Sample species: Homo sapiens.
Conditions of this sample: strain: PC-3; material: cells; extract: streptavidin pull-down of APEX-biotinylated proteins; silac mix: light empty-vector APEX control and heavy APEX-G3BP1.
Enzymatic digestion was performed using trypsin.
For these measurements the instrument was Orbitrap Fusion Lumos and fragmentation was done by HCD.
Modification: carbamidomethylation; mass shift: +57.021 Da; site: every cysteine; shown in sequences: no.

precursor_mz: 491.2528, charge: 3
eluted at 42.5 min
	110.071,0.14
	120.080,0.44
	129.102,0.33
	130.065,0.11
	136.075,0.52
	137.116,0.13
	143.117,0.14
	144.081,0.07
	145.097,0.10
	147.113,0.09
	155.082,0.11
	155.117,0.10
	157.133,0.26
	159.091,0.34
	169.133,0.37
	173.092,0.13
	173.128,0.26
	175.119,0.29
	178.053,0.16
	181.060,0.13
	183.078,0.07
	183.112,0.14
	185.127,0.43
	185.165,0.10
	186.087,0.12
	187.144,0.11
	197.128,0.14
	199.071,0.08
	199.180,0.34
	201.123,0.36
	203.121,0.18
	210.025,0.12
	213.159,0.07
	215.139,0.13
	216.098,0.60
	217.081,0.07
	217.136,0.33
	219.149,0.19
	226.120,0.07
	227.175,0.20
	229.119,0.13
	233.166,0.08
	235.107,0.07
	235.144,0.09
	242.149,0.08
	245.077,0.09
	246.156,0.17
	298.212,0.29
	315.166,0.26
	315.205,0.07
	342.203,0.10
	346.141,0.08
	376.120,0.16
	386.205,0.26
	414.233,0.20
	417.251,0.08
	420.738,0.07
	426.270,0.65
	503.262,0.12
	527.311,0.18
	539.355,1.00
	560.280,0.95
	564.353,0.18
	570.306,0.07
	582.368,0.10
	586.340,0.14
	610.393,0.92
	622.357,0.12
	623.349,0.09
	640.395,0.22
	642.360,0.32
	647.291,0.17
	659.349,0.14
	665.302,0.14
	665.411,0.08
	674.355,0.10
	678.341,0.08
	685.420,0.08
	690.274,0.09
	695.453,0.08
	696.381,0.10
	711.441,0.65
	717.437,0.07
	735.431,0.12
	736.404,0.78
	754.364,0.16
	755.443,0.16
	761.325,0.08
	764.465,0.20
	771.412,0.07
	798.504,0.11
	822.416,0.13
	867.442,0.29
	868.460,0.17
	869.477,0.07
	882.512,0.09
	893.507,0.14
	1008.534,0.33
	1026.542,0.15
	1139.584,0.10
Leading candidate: SQVMDEATALQLR[Label:13C(6)15N(4)]
Confidence in the match: near certain, 99%
Runners-up: -
Mods: a heavy SILAC label on R13; Molecular formula: C54[13C]6H104N14[15N]4O22S; Calculated monoisotopic mass: 1470.7376 Da; Precursor error: -0.7 ppm; Matched intensity: 31%; Protein: Plectin (PLEC, Q15149); Protein positions: 4037-4049; Neutral mass: 1470.737 Da; Residues the ladder does not order: S1-Q2, D5-E6
Ions assigned: y4 (539.355) | y5 (610.393) | y6 (711.441) | y3 (426.270) | b2 (216.098) | y1 (185.127) | y9-H2O (1008.534) | y2 (298.212) | b3 (315.166) | y7-H2O (764.465) | int TALQ (414.233) | int MDE (376.120) | y9 (1026.542) | y8-H2O (893.507) | y10-H2O (1139.584) | b6 (690.274) | b2-NH3 (199.071) | int VMD (346.141)